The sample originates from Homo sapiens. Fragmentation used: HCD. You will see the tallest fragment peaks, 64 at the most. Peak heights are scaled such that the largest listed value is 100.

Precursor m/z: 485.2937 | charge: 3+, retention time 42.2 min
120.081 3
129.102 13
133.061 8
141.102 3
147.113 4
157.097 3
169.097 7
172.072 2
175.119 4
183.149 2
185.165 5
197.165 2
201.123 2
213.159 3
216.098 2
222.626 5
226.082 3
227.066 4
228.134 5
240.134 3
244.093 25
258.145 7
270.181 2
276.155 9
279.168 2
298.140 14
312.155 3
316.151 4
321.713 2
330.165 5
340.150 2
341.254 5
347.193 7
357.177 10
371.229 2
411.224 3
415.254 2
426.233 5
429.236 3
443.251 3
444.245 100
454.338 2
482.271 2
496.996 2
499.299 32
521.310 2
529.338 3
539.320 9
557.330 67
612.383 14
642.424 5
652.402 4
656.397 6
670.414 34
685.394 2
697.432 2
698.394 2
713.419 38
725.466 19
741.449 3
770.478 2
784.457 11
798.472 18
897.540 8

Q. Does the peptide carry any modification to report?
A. No reportable modification.

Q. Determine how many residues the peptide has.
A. The peptide has 14 residues.

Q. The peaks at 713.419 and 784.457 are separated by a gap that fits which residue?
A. Gap of 71.038 observed, consistent with residue mass 71.037 for alanine (A).

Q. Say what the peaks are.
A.
444.245: y4
557.330: b5
713.419: y7
670.414: b6
798.472: b8
298.140: internal PAE
129.102: y1-H2O
784.457: y8
357.177: internal DIAG
539.320: b5-H2O
276.155: y2
897.540: b9
258.145: y2-H2O
347.193: y3
169.097: internal PA
656.397: y6
185.165: internal VI-CO
426.233: y4-H2O
330.165: y3-NH3
228.134: internal AGV
341.254: b3
222.626: y4++
147.113: y1
652.402: b6-H2O
741.449: b7
429.236: internal VITD
443.251: internal ITDI
213.159: internal VI
157.097: internal GV
141.102: internal PA-CO
411.224: internal IPAE
529.338: a5
279.168: b5++
270.181: internal GVI
371.229: b7++
770.478: a8

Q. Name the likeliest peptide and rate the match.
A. KVITDIAGVIPAEK (firm)

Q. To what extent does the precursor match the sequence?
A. The error is +2.8 ppm, given a calculated m/z of 485.2923.

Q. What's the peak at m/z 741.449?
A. m/z 741.449, ion b7, the first 7 residues (KVITDIA), charge 1+.

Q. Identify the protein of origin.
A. Replication factor C subunit 4 (RFC4, P35249), residues 260 to 273.